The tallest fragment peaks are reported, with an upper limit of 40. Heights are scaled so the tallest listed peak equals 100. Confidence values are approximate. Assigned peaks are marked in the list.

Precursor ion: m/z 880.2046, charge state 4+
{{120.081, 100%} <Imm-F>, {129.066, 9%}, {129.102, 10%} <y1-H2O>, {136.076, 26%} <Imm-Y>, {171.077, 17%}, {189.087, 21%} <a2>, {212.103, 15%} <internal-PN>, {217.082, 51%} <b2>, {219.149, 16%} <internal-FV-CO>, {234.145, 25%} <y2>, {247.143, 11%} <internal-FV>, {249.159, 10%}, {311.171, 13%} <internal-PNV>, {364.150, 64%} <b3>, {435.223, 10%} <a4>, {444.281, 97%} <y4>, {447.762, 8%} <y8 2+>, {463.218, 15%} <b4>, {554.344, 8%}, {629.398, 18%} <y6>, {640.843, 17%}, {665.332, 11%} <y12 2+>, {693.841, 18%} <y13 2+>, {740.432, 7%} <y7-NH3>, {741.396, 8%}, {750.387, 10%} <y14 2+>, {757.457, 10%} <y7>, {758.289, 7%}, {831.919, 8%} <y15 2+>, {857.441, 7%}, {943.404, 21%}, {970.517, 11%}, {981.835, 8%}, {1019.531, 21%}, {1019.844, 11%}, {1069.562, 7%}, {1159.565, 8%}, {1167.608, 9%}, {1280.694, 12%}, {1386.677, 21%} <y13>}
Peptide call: TDFVLEFPRPVMPNVIYIGGINC(+47.98)HQGKPLSK, probability 40%

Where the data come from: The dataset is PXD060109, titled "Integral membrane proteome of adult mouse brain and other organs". Derived from Mus musculus. The sample: genotype: wild type; material: kidney; extract: integral membrane fraction (carbonate-extracted); time: adult. The protease used was trypsin.